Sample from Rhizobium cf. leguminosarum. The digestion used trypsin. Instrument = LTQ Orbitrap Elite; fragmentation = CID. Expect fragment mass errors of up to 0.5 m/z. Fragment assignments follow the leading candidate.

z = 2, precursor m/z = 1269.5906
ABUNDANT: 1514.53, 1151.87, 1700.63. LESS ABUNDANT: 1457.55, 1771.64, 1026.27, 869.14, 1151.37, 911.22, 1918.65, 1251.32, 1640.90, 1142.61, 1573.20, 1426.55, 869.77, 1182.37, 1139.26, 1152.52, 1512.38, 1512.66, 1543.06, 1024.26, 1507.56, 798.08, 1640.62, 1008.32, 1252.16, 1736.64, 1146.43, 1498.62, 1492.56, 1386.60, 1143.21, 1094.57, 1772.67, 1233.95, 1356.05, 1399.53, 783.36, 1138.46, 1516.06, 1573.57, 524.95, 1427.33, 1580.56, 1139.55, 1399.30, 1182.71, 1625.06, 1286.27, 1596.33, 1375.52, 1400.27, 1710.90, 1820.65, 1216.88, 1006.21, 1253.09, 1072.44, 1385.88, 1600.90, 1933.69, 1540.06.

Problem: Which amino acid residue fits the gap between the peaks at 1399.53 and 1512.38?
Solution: The gap is 112.85, which matches leucine or isoleucine (L/I), residue mass 113.08.

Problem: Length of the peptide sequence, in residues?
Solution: It contains 23 residues.

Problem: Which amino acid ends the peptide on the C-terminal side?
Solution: K (lysine).

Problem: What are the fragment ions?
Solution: 524.95 -> y5, 911.22 -> y9, 1026.27 -> y10, 1139.26 -> y11, 1457.55 -> y14, 1514.53 -> y15, 1700.63 -> y16, 1771.64 -> y17, 1918.65 -> y18, 1024.26 -> b8, 1138.46 -> b10, 1399.53 -> b12, 1512.38 -> b13, 1008.32 -> y10-H2O, 1006.21 -> b8-H2O, 1772.67 -> y17 iso1

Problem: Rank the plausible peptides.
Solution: LLDDYFAWGGNFIDTADVYSAGK
ID confidence: confident

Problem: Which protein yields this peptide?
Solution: Aldo/keto reductase (A4A59_08680, A0A154IRH7, Rhizobium leguminosarum), residues 35 to 57 (other genes whose proteins hold it: 22).

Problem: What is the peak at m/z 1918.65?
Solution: The ion y18 accounts for m/z 1918.65: the last 18 residues (FAWGGNFIDTADVYSAGK), charge 1+.